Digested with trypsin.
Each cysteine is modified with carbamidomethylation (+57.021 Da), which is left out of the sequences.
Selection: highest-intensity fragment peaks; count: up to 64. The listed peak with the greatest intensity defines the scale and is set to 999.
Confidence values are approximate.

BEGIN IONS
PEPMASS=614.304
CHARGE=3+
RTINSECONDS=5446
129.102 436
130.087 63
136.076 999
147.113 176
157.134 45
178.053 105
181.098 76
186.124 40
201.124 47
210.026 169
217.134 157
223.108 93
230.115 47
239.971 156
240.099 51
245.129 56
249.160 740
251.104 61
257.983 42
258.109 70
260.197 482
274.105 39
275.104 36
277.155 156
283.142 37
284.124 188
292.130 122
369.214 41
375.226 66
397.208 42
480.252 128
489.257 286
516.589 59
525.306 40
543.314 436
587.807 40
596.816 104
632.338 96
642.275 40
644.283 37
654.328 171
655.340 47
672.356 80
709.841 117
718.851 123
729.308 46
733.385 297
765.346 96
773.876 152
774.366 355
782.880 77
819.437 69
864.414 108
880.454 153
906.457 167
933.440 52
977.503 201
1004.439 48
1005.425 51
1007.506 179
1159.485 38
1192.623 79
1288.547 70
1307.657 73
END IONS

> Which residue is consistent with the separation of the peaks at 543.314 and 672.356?
Measured gap 129.042 versus residue mass 129.043: a match to glutamate (E).

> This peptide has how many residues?
Peptide length = 16 residues.

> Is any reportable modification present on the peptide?
Yes. On the peptide: deamidation on N5.

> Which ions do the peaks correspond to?
129.102 = y1-H2O, 130.087 = y1-NH3, 136.076 = immonium Y, 147.113 = y1, 186.124 = GK internal, 230.115 = QE-CO internal, 240.099 = QE-H2O internal, 249.160 = a2, 258.109 = QE internal, 260.197 = y2, 277.155 = b2, 284.124 = PAD internal, 292.130 = YQ internal, 375.226 = y3, 397.208 = PADL internal, 525.306 = y5-H2O, 543.314 = y5, 587.807 = y11-H2O²⁺, 596.816 = y11²⁺, 654.328 = y12²⁺, 672.356 = y6, 709.841 = y13-H2O²⁺, 718.851 = y13²⁺, 773.876 = y14-H2O²⁺, 774.366 = y14-NH3²⁺, 782.880 = y14²⁺, 864.414 = y15²⁺, 906.457 = y8, 1007.506 = y9, 1192.623 = y11, 1307.657 = y12

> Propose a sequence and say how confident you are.
LYQEN[Deamidated]GKTSFEPADLK
ID confidence: very strong

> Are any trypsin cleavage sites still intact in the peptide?
1; cleavage was missed after K7.

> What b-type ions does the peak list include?
b2.

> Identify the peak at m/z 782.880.
At m/z 782.880 the ion is y14²⁺, which denotes the last 14 residues (QENGKTSFEPADLK), charge 2+.